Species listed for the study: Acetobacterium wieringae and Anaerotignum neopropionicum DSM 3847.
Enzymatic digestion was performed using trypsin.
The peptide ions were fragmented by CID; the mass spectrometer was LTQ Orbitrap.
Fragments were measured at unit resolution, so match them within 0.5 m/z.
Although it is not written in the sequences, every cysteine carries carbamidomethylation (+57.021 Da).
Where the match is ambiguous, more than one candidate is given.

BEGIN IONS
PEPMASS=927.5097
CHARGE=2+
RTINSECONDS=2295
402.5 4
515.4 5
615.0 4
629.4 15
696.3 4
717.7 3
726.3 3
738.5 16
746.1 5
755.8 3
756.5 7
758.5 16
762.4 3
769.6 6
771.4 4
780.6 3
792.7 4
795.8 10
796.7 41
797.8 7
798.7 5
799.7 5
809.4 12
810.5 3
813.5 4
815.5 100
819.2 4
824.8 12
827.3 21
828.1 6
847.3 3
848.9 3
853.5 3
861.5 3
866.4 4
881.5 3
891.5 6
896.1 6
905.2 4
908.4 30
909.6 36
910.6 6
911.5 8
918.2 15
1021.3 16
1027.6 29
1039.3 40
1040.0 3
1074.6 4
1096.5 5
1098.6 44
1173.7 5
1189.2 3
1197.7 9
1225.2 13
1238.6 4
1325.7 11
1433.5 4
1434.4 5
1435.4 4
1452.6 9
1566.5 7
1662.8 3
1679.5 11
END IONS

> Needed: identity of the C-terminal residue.
Arginine, symbol R.

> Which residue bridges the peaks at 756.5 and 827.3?
The two peaks differ by 70.8; this matches alanine (A), residue mass 71.0.

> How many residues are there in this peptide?
It has 17 residues.

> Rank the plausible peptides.
EALSQQVAVIGENLNIR 99%

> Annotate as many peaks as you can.
y4 (515.4) | y5 (629.4) | y6 (758.5) | y7 (815.5) | y9 (1027.6) | y10 (1098.6) | y11 (1197.7) | y12 (1325.7) | b7 (756.5) | b8 (827.3) | b10 (1039.3) | b11 (1096.5) | b14 (1452.6) | y8-NH3 (911.5) | b7-H2O (738.5) | b8-H2O (809.4) | b9-H2O (908.4) | b16-NH3 (1662.8) | p-H2O²⁺ (918.2)

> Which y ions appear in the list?
y4, y5, y6, y7, y9, y10, y11 and y12.